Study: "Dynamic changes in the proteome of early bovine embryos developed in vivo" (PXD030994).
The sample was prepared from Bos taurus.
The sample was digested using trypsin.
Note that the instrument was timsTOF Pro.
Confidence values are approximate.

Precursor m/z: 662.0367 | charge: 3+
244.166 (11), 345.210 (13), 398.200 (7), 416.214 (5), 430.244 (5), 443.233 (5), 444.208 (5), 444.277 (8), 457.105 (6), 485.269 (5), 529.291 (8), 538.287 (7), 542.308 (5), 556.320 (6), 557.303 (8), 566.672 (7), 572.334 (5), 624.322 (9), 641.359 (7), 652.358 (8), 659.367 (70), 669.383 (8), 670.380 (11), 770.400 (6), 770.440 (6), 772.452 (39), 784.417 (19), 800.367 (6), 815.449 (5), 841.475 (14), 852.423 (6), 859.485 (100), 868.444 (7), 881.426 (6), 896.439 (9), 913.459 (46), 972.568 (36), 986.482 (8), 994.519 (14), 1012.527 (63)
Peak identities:
* 244.17 = y2
* 345.21 = y3
* 444.28 = y4
* 572.33 = y5
* 659.37 = y6
* 772.45 = y7
* 859.49 = y8
* 430.24 = y8++
* 972.57 = y9
* 669.38 = b6
* 784.42 = b7
* 913.46 = b8
* 1012.53 = b9
* 641.36 = y6-H2O
* 841.48 = y8-H2O
* 538.29 = b5-H2O
* 652.36 = b6-NH3
* 896.44 = b8-NH3
* 994.52 = b9-H2O
* 416.21 = SLSQ internal
* 485.27 = KNEI internal
Plausible peptides:
  AKNEILDEVISLSQVTPK (prob. 0.99)
Mods: none; Monoisotopic mass: 1983.0888 Da; Mass error: -0.3 ppm; Cleavages seen: 11 of 17; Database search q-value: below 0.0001; Neutral mass: 1983.088 Da; Residues the ladder does not order: A1-L6, P17-K18